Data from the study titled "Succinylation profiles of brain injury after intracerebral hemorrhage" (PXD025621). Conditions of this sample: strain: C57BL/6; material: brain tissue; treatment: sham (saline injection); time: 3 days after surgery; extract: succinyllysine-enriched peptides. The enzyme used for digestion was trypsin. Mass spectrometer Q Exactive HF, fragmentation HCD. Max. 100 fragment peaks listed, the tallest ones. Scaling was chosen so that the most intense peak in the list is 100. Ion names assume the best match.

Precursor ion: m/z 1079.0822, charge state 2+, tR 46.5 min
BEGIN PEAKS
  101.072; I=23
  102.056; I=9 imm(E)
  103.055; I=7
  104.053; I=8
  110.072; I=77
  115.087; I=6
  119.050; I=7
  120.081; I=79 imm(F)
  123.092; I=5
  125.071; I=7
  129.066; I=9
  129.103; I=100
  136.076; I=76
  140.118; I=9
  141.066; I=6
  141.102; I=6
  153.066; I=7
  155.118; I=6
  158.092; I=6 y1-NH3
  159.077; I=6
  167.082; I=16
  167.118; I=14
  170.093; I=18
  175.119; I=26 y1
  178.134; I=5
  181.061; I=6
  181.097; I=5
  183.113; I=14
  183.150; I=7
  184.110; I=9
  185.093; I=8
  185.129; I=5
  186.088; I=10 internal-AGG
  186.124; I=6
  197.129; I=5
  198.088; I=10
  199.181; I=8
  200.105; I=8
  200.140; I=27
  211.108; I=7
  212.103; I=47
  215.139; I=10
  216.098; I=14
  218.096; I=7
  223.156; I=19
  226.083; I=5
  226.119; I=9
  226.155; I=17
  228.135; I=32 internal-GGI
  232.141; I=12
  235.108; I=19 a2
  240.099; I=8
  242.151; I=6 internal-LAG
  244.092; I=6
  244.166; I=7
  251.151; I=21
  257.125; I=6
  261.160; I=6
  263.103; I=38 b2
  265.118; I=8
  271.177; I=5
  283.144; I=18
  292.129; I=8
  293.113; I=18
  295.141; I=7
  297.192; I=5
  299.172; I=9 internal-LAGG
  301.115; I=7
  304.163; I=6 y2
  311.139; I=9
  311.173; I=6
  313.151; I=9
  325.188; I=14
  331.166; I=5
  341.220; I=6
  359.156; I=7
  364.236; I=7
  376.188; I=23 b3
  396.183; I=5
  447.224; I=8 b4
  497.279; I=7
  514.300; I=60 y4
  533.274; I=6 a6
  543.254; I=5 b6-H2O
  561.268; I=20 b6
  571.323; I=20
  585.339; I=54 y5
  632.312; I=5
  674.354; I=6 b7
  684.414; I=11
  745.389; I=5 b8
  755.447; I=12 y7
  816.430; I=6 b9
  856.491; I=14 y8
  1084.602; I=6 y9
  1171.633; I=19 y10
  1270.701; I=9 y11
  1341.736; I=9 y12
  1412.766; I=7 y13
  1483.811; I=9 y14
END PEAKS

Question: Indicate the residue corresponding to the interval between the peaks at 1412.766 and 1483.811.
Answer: The spacing comes out at 71.045. That corresponds to alanine (A), residue mass 71.037.

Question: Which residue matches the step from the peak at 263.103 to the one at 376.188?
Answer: The spacing comes out at 113.085. That corresponds to leucine or isoleucine (L/I), residue mass 113.084.

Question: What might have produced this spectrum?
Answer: DFLAGGIAAAVSK[Succinyl]TAVAPIER 0.99

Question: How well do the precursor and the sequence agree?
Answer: Theoretical m/z = 1079.0811, thus error = +1.0 ppm.